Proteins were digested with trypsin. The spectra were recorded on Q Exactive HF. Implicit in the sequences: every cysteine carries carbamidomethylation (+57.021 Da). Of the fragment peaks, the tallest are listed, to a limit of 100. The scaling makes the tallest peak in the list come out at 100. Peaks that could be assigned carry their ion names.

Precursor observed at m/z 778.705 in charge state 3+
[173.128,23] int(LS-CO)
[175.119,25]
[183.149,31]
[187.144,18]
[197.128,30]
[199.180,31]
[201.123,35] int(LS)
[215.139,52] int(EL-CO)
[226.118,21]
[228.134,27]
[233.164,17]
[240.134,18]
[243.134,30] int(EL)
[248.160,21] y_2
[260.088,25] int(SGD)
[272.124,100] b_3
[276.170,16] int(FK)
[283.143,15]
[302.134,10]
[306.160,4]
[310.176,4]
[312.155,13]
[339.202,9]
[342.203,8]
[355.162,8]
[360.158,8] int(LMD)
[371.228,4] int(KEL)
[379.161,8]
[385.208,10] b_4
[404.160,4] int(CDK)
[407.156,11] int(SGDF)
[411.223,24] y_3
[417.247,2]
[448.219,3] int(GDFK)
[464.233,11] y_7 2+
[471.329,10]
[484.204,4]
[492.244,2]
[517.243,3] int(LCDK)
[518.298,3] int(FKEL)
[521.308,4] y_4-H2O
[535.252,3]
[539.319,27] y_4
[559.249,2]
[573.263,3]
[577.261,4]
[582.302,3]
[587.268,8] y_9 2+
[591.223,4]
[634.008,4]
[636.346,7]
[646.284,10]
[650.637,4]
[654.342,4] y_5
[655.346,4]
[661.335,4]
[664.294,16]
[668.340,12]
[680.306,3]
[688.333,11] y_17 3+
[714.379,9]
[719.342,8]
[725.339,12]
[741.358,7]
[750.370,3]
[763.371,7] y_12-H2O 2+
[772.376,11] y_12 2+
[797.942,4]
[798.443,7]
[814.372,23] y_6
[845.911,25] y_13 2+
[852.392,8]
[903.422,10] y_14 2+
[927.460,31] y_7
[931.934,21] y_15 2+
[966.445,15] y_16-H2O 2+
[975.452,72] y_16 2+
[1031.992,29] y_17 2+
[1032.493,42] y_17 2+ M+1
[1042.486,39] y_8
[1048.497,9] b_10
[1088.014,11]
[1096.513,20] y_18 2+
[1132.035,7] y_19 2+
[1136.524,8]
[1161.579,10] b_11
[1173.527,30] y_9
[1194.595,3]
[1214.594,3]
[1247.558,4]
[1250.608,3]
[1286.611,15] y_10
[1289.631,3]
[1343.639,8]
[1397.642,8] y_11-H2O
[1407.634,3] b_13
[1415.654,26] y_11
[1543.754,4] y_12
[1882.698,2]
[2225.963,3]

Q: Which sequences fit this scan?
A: AAELSGDFKELMDLCDKYTK
ID confidence: 99%